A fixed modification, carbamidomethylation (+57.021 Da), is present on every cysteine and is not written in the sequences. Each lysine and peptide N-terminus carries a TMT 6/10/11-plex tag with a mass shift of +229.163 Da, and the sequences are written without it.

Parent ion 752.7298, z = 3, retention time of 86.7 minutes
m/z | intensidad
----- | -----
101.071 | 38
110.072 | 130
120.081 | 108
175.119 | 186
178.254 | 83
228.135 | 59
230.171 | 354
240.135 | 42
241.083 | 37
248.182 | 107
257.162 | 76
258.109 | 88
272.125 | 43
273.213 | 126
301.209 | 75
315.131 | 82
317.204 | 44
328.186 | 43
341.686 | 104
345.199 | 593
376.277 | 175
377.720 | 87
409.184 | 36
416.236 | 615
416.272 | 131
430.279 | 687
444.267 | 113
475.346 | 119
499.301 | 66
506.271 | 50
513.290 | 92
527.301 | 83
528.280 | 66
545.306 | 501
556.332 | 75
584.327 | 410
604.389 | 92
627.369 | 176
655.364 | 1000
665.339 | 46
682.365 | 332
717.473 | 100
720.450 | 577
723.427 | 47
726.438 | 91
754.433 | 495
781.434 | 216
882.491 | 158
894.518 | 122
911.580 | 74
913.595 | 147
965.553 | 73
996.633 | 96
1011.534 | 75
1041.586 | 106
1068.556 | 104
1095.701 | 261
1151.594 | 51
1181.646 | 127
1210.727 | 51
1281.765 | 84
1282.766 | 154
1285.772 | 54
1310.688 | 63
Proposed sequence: ADPAAVQEGM[+15.9949]FLVHN[+0.9840]GVVR (99%)
Modified residues: oxidation on M10 and deamidation on N15; Matched intensity: 67%; Cleavages seen: 16 of 18; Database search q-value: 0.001; Species: Desulfitobacterium hafniense; Neutral mass: 2255.168 Da; Order taken from the database: G16-V18
Peak assignments:
b5 655.364
y4 430.279
b2 416.236
y5 545.306
b6 754.433
b4 584.327
whole tag 230.171
y6 682.365
y7 781.434
y1 175.119
a5 627.369
b7 882.491
imm. H 110.072
y11-CH4SO 1181.646
a1 273.213
y8 894.518
imm. F 120.081
y9 1041.586
b9 1068.556
y6++ 341.686
b3 513.290
a6 726.438
int(QE) 258.109
int(QEG) 315.131
y2-NH3 257.162
b1 301.209
a4 556.332
b8 1011.534
y5-NH3 528.280
y12-CH4SO 1310.688
int(VQ) 228.135
b10-CH4SO 1151.594
y6-NH3 665.339
int(N[+0.9840]GV) 272.125
int(PAA) 240.135
imm. Q 101.071
int(VHN[+0.9840]G) 409.184

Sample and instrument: The origin of the sample is Desulfitobacterium hafniense DCB-2. Experimental condition: strain: DCB-2; material: cells; extract: OFF-Gel peptide fraction; fraction: 01. The proteins had been digested by trypsin. Spectra from Orbitrap Fusion Lumos, fragmentation method HCD.